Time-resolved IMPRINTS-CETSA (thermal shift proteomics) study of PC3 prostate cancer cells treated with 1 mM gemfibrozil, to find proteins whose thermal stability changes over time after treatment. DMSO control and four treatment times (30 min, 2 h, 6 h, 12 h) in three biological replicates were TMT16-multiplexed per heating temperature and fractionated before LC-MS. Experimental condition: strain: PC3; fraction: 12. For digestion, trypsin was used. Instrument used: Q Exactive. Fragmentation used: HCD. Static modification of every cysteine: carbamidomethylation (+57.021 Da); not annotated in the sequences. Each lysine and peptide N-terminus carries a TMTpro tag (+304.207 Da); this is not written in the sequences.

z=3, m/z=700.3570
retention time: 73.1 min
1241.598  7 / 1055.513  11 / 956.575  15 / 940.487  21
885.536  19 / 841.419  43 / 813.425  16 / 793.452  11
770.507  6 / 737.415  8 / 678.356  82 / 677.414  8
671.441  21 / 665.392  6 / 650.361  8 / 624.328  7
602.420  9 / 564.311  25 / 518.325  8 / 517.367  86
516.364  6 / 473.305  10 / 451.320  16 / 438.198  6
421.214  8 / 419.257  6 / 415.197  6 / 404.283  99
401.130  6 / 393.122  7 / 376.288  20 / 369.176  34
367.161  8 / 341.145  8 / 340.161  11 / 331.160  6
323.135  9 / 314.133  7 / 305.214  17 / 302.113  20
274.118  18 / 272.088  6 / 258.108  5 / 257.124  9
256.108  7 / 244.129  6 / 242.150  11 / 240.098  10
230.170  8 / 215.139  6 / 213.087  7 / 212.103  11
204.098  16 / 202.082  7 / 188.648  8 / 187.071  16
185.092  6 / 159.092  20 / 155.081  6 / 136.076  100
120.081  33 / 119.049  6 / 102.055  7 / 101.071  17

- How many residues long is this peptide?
  Number of residues: 15.

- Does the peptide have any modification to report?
  Yes, list deamidation on N6.

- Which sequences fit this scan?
  VCNYVN(deam)WIQQTIAAN [99%]

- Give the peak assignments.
  136.076 = immonium Y | 404.283 = b1 | 678.356 = b3 | 841.419 = b4 | 564.311 = b2 | 940.487 = b5 | 302.113 = int N(deam)W | 159.092 = immonium W | 376.288 = a1 | 274.118 = int N(deam)W-28 | 305.214 = cleaved tag | 101.071 = immonium Q | 813.425 = a4 | 187.071 = y2-17 | 204.098 = y2 | 1055.513 = b6 | 242.150 = int IQ | 257.124 = y3-18 | 650.361 = a3 | 1241.598 = b7 | 215.139 = int TI | 415.197 = int N(deam)WI | 258.108 = y3-17

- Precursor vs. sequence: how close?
  The calculated m/z comes out at 700.3565, for an error of +0.6 ppm.